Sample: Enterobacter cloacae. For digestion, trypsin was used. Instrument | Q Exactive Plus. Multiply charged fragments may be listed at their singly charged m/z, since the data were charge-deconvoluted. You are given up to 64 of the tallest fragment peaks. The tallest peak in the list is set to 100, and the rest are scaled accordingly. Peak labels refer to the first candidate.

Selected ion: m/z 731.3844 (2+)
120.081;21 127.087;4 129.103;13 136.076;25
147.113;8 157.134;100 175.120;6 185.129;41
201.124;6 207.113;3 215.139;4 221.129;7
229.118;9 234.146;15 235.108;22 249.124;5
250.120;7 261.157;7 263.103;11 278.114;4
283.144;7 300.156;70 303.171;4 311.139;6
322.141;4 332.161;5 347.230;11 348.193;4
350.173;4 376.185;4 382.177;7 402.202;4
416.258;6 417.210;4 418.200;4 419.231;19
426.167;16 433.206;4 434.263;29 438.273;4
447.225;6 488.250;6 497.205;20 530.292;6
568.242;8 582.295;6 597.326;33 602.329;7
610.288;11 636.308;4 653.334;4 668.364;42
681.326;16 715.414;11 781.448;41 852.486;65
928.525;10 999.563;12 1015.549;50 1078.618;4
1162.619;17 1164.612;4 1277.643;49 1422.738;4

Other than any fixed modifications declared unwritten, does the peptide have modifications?
No modifications to list.

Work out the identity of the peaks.
147.113 (y1 +K); 234.146 (y2 +S); 347.230 (y3 +L); 434.263 (y4 +S); 597.326 (y5 +Y); 668.364 (y6 +A); 781.448 (y7 +L); 852.486 (y8 +A); 1015.549 (y9 +Y); 1162.619 (y10 +F); 1277.643 (y11 +D); 185.129 (b2 +AI); 300.156 (b3 +D); 447.225 (b4 +F); 610.288 (b5 +Y); 681.326 (b6 +A); 129.103 (y1-H2O); 157.134 (a2); 419.231 (a4); 582.295 (a5); 653.334 (a6); 201.124 (int(SL)); 207.113 (int(YA-CO)); 229.118 (int(ID)); 235.108 (int(YA)); 263.103 (int(DF)); 283.144 (int(FY-CO)); 311.139 (int(FY)); 322.141 (int(AYS)); 348.193 (int(YAL)); 376.185 (int(IDF)); 382.177 (int(FYA)); 426.167 (int(DFY)); 497.205 (int(DFYA)); 120.081 (immonium F); 136.076 (immonium Y)

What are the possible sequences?
AIDFYALAYSLSK
Confidence in the match: very strong

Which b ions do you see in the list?
b2, b3, b4, b5 and b6.

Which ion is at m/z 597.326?
m/z 597.326 corresponds to y5, i.e. the last 5 residues (YSLSK), charge 1+.